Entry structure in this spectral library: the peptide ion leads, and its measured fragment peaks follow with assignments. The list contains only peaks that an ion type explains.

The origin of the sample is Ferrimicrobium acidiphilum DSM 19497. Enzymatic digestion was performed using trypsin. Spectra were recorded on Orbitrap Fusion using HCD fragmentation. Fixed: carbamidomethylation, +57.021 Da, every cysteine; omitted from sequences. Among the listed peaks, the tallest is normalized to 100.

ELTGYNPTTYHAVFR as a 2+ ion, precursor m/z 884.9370
175.119 4 y1
215.138 7 a2
243.134 5 b2
322.139 3 internal TGY
322.185 4 y2
326.170 4 b3-H2O
383.193 10 b4-H2O
421.254 5 y3
436.182 4 internal TGYN
492.293 4 y4
536.275 7 a5
546.283 11 y9²⁺
564.271 4 b5
629.351 13 y5
660.304 3 b6-H2O
713.347 3 y12²⁺
763.875 7 y13²⁺
792.415 8 y6
875.932 9 p-H2O²⁺
876.428 11 p-NH3²⁺
893.464 10 y7
994.511 10 y8
1073.556 5 y9-H2O
1074.539 5 y9-NH3
1091.561 100 y9
1188.578 4 y10-NH3
1205.607 38 y10
1368.670 9 y11
1425.688 10 y12
1526.735 8 y13
How sure: 0.99

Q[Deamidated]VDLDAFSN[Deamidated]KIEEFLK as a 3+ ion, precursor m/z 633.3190
201.122 31 a2
211.106 11 b2-H2O
229.117 10 b2
260.194 4 y2
326.133 11 b3-H2O
334.139 1 internal DAF
344.143 8 b3
407.266 3 y3
415.182 3 internal DLDA
439.216 3 b4-H2O
511.280 2 y8²⁺
536.310 3 y4
545.787 1 y9-H2O²⁺
554.244 5 b5-H2O
554.797 10 y9²⁺
619.328 2 y10-H2O²⁺
625.285 2 b6-H2O
628.332 22 y10²⁺
663.851 41 y11²⁺
712.357 4 y12-H2O²⁺
712.857 7 y12-NH3²⁺
721.364 100 y12²⁺
777.906 27 y13²⁺
826.414 6 y14-H2O²⁺
835.419 87 y14²⁺
884.955 3 y15²⁺
885.461 4 y15²⁺ 13C
906.528 2 y7
1021.547 4 y8
1108.589 12 y9
1255.663 5 y10
1326.684 2 y11
1441.728 2 y12
How sure: 0.99

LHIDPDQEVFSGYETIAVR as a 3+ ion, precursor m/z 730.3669
474.723 18 b8²⁺
479.263 18 b4
559.359 18 y5
688.398 32 y6
819.395 17 b7
851.465 33 y7
908.483 62 y8
948.449 84 b8
977.491 13 y9-H2O
995.520 74 y9
1047.512 65 b9
1142.585 100 y10
1194.595 15 b10
1241.674 16 y11
How sure: 0.99

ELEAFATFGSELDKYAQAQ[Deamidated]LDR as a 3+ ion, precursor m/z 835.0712
175.118 4 y1
201.088 5 internal EA
215.139 18 a2
225.125 9 b2-H2O
243.134 9 b2
354.166 17 b3-H2O
372.177 8 b3
425.204 19 b4-H2O
443.216 4 b4
572.277 8 b5-H2O
603.312 6 y5
731.371 9 y6
744.365 4 b7-H2O
769.376 8 y13²⁺
797.891 34 y14²⁺
802.407 11 y7
871.428 40 y15²⁺
921.951 61 y16²⁺
948.468 9 y17-H2O²⁺
957.469 100 y17²⁺
965.475 14 y8
1022.001 9 y18-H2O²⁺
1031.002 76 y18²⁺
1058.020 5 y19-NH3²⁺
1066.520 46 y19²⁺
1093.566 9 y9
1122.037 5 y20-H2O²⁺
1131.044 67 y20²⁺
1208.590 7 y10
How sure: 0.95